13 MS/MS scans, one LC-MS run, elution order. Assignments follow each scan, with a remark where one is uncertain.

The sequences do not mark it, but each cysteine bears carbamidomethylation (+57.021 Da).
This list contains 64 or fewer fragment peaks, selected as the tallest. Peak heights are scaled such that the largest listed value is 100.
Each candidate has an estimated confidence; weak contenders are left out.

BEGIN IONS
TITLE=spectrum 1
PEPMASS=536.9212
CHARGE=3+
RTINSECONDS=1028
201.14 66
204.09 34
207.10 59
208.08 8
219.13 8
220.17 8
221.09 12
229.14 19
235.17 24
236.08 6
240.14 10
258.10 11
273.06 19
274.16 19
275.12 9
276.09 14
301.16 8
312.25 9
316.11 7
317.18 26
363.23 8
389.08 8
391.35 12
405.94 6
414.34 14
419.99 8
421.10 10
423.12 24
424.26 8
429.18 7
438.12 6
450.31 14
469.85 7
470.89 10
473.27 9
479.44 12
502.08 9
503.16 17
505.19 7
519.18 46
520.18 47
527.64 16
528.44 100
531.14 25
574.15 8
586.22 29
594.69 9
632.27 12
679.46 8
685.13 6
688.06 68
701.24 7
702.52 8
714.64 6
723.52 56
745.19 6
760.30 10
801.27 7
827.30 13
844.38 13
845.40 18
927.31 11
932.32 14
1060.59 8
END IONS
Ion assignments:
ion	m/z
y2 +EK	276.09
y3 +I	389.08
y4 +N	503.16
y5 +A	574.15
y6 +Q	702.52
y8 +DD	932.32
y9 +K	1060.59
y10++ +Q	594.69
y12++ +GE	688.06
y13++ +A	723.52
b2 +YA	235.17
b4 +GE	421.10
y2-H2O	258.10
a2	207.10
Candidate: YAGEQKDDQANIEK
Conf.: 99%

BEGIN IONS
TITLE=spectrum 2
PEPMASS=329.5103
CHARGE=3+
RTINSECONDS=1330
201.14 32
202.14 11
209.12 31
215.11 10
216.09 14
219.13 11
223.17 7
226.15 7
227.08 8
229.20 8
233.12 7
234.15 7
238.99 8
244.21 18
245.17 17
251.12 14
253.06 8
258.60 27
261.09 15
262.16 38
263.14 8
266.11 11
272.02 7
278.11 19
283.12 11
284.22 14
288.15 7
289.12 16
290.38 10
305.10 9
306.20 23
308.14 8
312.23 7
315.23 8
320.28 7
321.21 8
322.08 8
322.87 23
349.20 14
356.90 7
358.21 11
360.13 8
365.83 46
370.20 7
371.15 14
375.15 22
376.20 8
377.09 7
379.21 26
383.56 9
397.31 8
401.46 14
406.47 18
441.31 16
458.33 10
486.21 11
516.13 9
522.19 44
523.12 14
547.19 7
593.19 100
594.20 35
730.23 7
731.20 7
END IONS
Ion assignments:
ion	m/z
y2 +SR	262.16
y3 +L	375.15
y4 +F	522.19
y5 +A	593.19
y6 +H	730.23
y6++	365.83
y7++ +A	401.46
y8++ +N	458.33
b5++	233.12
b3-H2O	238.99
y4 13C	523.12
y5 13C	594.20
Candidate: ANAHAFLSR
Conf.: 99%

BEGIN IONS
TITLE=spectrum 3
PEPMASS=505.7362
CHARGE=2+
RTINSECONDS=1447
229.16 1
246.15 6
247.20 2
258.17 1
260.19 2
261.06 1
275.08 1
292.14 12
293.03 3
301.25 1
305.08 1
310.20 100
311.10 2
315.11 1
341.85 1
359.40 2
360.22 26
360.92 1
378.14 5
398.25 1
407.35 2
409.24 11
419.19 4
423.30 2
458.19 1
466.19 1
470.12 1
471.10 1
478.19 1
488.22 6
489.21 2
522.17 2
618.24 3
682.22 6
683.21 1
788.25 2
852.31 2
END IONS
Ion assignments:
ion	m/z
y5	682.22
y7 +GL	852.31
y5 13C	683.21
Candidate: ASGLCDM[+15.9949]IK
Conf.: 90%

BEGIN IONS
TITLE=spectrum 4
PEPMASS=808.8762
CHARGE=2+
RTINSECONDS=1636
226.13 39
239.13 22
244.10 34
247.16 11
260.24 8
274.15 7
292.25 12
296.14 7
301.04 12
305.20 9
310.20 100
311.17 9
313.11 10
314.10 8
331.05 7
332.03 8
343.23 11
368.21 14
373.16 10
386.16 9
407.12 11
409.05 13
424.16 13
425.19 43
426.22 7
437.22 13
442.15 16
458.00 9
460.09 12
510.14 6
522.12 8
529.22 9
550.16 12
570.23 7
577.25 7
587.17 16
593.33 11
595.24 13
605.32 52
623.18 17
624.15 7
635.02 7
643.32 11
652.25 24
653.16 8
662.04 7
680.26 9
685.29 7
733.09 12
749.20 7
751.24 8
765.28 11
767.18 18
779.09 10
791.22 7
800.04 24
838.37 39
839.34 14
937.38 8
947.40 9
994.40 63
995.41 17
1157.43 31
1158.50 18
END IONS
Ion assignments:
ion	m/z
y2 +YK	310.20
y3 +D	425.19
y5 +NI	652.25
y6 +D	767.18
y7 +A	838.37
y8 +V	937.38
y9 +G	994.40
y10 +Y	1157.43
y11++ +K	643.32
b3 +ESD	332.03
b4 +K	460.09
b5 +Y	623.18
b6 +G	680.26
y3-H2O	407.12
y6-H2O	749.20
y10-H2O++	570.23
b4-H2O	442.15
b5-H2O	605.32
b9-H2O	947.40
a5	595.24
a7	751.24
prec-H2O++	800.04
y3 13C	426.22
b5 13C	624.15
y5 13C	653.16
y7 13C	839.34
y9 13C	995.41
y10 13C	1158.50
Candidate: ESDKYGVADNIDYK
Conf.: 99%

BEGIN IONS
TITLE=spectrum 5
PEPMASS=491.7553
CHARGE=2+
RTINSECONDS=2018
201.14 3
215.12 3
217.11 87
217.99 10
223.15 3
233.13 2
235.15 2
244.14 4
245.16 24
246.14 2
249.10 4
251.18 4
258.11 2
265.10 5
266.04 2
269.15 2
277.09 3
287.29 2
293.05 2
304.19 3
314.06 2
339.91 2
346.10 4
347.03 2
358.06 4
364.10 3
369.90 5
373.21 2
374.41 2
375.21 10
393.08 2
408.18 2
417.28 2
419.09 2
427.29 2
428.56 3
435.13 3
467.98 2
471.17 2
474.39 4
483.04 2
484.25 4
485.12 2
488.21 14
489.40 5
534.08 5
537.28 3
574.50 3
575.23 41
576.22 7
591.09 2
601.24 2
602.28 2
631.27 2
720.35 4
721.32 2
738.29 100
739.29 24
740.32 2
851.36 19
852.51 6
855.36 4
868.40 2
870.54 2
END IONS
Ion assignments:
ion	m/z
y2 +ER	304.19
y3 +A	375.21
y4 +L	488.21
y5 +S	575.23
y6 +Y	738.29
y7 +L	851.36
b2 +ML	245.16
b3 +Y	408.18
y3-NH3	358.06
y4-NH3	471.17
y6-H2O	720.35
a2	217.11
y4 13C	489.40
y5 13C	576.22
y6 13C	739.29
y7 13C	852.51
Candidate: MLYSLAER
Conf.: 99%

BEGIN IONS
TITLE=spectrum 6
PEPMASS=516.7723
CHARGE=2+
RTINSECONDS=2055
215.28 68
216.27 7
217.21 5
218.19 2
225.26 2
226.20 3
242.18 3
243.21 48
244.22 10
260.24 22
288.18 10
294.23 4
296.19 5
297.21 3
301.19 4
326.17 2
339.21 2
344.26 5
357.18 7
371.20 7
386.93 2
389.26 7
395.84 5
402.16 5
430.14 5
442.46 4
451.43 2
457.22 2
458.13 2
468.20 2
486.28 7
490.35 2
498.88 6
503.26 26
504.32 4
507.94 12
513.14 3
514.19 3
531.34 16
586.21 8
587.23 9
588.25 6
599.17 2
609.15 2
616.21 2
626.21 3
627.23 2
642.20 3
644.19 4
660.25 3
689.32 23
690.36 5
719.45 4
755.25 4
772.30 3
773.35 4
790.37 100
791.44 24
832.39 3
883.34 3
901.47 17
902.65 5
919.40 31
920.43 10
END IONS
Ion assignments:
ion	m/z
y2 +LK	260.24
y3 +E	389.26
y4 +N	503.26
y5 +W	689.32
y6 +T	790.37
y7 +E	919.40
b2 +LE	243.21
b3 +T	344.26
b5 +WN	644.19
y2-H2O	242.18
y3-H2O	371.20
y4-NH3	486.28
y6-H2O	772.30
y7-H2O	901.47
b3-H2O	326.17
b5-H2O	626.21
b6-H2O	755.25
a2	215.28
prec-H2O++	507.94
y4 13C	504.32
y5 13C	690.36
y6 13C	791.44
y7-H2O 13C	902.65
y7 13C	920.43
Candidate: LETWNELK
Conf.: 99%

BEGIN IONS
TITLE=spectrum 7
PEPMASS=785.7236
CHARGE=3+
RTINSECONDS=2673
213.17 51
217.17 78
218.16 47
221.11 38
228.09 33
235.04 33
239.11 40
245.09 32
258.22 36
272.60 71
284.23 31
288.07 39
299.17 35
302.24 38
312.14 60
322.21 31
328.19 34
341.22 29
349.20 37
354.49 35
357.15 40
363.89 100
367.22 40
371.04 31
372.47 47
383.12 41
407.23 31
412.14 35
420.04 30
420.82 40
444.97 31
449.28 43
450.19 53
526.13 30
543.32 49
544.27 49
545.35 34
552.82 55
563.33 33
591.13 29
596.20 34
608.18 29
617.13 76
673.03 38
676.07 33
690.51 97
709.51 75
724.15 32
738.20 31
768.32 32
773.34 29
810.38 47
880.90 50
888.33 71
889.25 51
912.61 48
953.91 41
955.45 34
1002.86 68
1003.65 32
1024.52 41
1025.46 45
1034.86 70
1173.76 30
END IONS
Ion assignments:
ion	m/z
y3 +MAK	349.20
y4 +T	450.19
y5 +I	563.33
y8 +PDI	888.33
y14++	810.38
y16++ +GF	912.61
y18++ +PF	1034.86
b3 +TGE	288.07
b17++	953.91
y7-H2O	773.34
y8 13C	889.25
Candidate: TGEPFGFM[+15.9949]HYGVKPDIITMAK
Conf.: 90%

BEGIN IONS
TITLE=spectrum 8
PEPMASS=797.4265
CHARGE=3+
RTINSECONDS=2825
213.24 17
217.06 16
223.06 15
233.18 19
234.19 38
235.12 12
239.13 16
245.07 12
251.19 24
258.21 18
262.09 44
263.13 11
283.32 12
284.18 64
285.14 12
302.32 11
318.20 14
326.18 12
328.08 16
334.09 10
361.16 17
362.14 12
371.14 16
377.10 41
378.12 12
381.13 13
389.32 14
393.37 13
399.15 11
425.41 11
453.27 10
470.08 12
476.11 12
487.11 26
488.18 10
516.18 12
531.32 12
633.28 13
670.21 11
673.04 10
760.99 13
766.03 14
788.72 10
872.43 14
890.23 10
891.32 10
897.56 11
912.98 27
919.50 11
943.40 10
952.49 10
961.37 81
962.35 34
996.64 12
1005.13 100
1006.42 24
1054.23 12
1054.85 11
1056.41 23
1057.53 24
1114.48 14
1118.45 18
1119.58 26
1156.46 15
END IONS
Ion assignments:
ion	m/z
y5	487.11
y8 +FRE	919.50
y9 +H	1056.41
y13++	760.99
y17++	961.37
y18+++ +S	670.21
y19++ +V	1054.23
b3 +GLL	284.18
b5 or y5-NH3	470.08
y5 13C	488.18
Candidate: GLLVSPGFVDLHVHFREPGGEK
Conf.: 90%

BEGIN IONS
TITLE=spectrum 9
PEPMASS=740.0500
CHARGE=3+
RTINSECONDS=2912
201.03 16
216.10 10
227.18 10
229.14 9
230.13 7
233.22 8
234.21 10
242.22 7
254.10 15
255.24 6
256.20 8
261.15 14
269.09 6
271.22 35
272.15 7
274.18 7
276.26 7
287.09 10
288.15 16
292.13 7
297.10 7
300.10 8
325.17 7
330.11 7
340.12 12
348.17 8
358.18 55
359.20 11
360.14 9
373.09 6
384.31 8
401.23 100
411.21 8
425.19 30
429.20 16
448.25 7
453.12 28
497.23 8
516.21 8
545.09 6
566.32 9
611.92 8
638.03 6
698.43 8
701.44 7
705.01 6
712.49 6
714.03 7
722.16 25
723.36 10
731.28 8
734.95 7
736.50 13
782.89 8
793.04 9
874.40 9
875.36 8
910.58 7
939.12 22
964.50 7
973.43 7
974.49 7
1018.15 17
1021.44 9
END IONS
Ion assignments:
ion	m/z
y3 +GGK	261.15
y4 +P	358.18
y5 +A	429.20
y9	973.43
y14++	736.50
y15++ +I	793.04
y16++ +Y	874.40
y4-H2O	340.12
y5-H2O	411.21
b3-H2O	254.10
b4-H2O	325.17
y4 13C	359.20
Candidate: ALSAGAYIALQADHIYMAPGGK
Conf.: 90%

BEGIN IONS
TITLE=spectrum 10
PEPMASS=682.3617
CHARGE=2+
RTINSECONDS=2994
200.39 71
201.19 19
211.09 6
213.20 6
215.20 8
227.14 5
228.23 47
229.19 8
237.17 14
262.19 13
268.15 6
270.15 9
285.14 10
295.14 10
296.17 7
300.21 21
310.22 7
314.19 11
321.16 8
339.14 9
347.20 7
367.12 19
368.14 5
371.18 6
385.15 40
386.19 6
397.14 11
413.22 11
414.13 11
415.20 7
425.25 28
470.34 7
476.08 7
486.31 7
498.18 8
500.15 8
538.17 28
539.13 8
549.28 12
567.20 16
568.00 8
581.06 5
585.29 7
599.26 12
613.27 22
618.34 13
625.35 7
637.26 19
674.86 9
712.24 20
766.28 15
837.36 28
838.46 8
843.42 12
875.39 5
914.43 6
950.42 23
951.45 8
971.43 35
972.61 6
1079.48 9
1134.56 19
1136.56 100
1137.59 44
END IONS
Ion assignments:
ion	m/z
y2 +DK	262.19
y3 +Y	425.25
y4 +L	538.17
y5 +V	637.26
y6 +E	766.28
y7 +A	837.36
y8 +L	950.42
y9 +E	1079.48
y10 +G	1136.56
y11++ +I	625.35
b2 +NI	228.23
b3 +G	285.14
b2-NH3	211.09
b3-NH3	268.15
b4-NH3	397.14
y4 13C	539.13
y7 13C	838.46
y8 13C	951.45
y10 13C	1137.59
Candidate: NIGELAEVLYDK
Conf.: 99%

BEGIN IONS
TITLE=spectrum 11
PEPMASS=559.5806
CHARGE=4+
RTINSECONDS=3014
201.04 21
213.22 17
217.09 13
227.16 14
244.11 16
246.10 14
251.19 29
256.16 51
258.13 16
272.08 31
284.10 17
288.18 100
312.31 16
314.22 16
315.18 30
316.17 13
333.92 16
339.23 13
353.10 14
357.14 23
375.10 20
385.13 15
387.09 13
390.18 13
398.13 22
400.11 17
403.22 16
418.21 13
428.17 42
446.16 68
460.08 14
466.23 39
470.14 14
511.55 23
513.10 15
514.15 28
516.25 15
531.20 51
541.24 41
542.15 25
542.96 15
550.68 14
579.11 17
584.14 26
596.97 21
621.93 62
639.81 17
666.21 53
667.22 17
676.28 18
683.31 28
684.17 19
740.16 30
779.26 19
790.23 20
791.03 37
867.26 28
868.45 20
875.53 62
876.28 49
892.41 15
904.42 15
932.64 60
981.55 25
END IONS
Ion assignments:
ion	m/z
y3 +YKR	466.23
y5 +SI	666.21
y5++	333.92
y7 +LI	892.41
y8++ +E	511.55
y10++ +KE	639.81
y11++ +S	683.31
y12++ +I	740.16
y15++ +GLT	875.53
y16+++ +L	621.93
y17++ +V	981.55
b3-H2O	256.16
a3	246.10
y5 13C	667.22
Candidate: VSSVLGLTISKEELISIYKR
Conf.: 99%

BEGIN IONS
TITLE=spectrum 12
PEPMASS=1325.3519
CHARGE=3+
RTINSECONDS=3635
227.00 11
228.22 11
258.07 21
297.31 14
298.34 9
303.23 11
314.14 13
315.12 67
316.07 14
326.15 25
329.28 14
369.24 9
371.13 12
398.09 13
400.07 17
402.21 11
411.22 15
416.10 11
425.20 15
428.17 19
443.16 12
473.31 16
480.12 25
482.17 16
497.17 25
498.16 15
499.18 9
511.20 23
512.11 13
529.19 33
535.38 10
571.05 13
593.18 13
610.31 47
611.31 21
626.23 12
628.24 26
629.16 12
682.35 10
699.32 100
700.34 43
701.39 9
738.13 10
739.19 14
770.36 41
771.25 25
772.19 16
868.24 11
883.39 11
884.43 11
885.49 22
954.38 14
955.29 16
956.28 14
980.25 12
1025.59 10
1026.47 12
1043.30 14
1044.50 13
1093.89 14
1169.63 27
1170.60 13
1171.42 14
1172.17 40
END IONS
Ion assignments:
ion	m/z
y2 +KR	303.23
y3 +V	402.21
y4 +A	473.31
y6 +PE	699.32
y7 +A	770.36
y8 +L	883.39
y11 +SQA	1169.63
y20++	980.25
y22++ +NI	1093.89
b3 +GQE	315.12
b4 +L	428.17
b5 +T	529.19
b6 +V	628.24
b8 +QE	885.49
y6-NH3	682.35
b5-H2O	511.20
b6-H2O	610.31
b10-NH3	1026.47
b6 13C	629.16
y6 13C	700.34
y7 13C	771.25
y11 13C	1170.60
Candidate: GQELTVQEASPESFEGVNIALFSAGGSVSQALAPEAVKR
Conf.: 99%

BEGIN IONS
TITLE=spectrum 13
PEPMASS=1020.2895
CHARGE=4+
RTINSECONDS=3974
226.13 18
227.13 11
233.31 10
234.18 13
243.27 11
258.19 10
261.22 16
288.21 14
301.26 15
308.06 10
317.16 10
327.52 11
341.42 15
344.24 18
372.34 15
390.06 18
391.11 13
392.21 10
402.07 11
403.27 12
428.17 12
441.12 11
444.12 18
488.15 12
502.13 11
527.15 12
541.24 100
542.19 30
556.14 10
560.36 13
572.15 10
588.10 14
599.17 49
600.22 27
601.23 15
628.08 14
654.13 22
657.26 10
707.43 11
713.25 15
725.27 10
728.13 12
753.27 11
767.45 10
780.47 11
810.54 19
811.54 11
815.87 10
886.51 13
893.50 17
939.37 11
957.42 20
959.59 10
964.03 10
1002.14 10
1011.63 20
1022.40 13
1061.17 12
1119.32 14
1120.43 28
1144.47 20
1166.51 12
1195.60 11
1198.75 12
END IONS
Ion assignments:
ion	m/z
y4	444.12
y5 +P	541.24
y7 +VL	753.27
y9 +FG	957.42
y22++	1119.32
a5	488.15
y11++ or b10++	572.15
y5 13C	542.19
Candidate: AAYPIHM[+15.9949]IDNIVTPSMAGHPSAIVFLTADAFGVLPPISK
Conf.: 65%
Other candidates: AAYPIHMIDNIVTPSM[+15.9949]AGHPSAIVFLTADAFGVLPPISK - 20%
The peaks do not settle the modification site.

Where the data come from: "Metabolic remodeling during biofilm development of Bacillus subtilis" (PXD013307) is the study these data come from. Taxonomy: Bacillus subtilis subsp. subtilis NCIB 3610 = ATCC 6051 = DSM 10. Sample details: strain: NCIB 3610; material: pellicle biofilm cells; time: 32 h. The proteins had been digested by trypsin. The data were collected using HCD fragmentation. MS2 resolution: low (0.5 m/z tolerance).